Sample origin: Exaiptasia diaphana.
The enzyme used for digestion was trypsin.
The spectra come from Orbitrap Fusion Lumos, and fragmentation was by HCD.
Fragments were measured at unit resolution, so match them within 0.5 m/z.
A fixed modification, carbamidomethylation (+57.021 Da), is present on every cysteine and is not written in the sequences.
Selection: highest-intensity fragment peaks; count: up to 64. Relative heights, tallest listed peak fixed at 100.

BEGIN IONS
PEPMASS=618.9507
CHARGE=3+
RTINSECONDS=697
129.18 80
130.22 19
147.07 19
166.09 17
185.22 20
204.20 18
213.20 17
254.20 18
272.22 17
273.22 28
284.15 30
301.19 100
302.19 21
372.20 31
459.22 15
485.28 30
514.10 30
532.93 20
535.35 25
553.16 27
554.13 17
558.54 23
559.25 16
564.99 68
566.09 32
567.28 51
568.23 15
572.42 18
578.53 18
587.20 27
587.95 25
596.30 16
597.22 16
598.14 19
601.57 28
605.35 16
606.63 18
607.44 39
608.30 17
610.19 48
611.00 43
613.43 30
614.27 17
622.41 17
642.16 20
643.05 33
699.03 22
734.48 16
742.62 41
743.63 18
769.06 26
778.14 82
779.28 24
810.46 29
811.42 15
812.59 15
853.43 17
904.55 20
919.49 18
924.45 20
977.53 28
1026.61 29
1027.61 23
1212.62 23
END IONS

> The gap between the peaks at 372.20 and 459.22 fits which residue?
The gap comes to 87.02. The residue that fits is serine (S), residue mass 87.03.

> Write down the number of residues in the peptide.
Peptide length = 18 residues.

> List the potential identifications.
YHASLAGESESTHSGHGK
Confidence: 0.99

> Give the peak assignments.
y1-H2O: 129.18
y1: 147.07
y2: 204.20
a2: 273.22
b2: 301.19
b3: 372.20
b4: 459.22
y5: 485.28
y17+++: 564.99
b5: 572.42
y11++: 578.53
y6-NH3: 605.35
y6: 622.41
y14++: 699.03
y15++: 742.62
y16-H2O++: 769.06
y16++: 778.14
y8: 810.46
y10: 1026.61
y10 iso1: 1027.61
y12: 1212.62

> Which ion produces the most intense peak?
What appears at m/z 301.19 is b2, namely the first 2 residues (YH), charge 1+.